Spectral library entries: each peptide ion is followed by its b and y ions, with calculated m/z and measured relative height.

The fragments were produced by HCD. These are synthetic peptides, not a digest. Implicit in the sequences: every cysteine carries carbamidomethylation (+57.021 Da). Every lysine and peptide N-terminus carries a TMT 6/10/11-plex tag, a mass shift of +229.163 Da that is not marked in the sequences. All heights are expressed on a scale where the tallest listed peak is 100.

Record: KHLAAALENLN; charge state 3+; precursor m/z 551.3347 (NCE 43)
133.061 30 (y1)
246.145 4 (y2)
294.218 4 (b1^2+)
362.747 29 (b2^2+)
419.289 37 (b3^2+)
454.808 62 (b4^2+)
490.326 100 (b5^2+)
525.845 88 (b6^2+)
582.387 15 (b7^2+)
587.428 5 (b1)
646.908 9 (b8^2+)
703.930 4 (b9^2+)
724.487 2 (b2)
837.571 1 (b3)
908.608 1 (b4)
979.645 2 (b5)
1050.682 1 (b6)

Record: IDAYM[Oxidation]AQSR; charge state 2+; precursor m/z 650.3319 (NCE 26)
175.119 23 (y1)
262.151 4 (y2)
343.254 42 (b1)
390.210 3 (y3)
458.281 100 (b2)
461.247 6 (y4)
529.318 13 (b3)
692.382 18 (b4)
771.345 5 (y6)
842.383 54 (y7)
910.454 9 (b6)
957.409 33 (y8)
1125.545 9 (b8)

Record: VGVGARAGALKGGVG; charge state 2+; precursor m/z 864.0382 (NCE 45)
329.239 69 (b1)
386.260 100 (b2)
485.328 56 (b3)
542.350 43 (b4)
613.387 19 (b5)
646.409 25 (y5)
759.493 9 (y6)
769.488 17 (b6)
776.988 5 (b13^2+)
887.551 10 (y8)
897.547 6 (b8)
958.588 15 (y9)
968.584 5 (b9)
1081.668 13 (b10)
1398.838 11 (y14)
1552.969 21 (b13)

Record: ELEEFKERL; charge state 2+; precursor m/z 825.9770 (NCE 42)
288.203 33 (y2)
359.213 100 (b1)
417.246 8 (y3)
461.290 4 (y5^2+)
472.297 30 (b2)
590.332 6 (y7^2+)
601.339 39 (b3)
617.858 4 (b6^2+)
646.874 3 (y8^2+)
682.379 8 (b7^2+)
730.382 38 (b4)
760.430 7 (b8^2+)
774.503 7 (y4)
877.450 21 (b5)
921.572 20 (y5)
1050.615 19 (y6)
1179.657 17 (y7)
1292.741 14 (y8)

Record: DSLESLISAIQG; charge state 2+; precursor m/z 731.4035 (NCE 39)
204.098 26 (y2)
317.182 5 (y3)
345.197 14 (b1)
432.229 10 (b2)
545.313 19 (b3)
674.356 47 (b4)
761.388 100 (b5)
874.472 85 (b6)
987.556 29 (b7)
1074.588 19 (b8)
1145.625 12 (b9)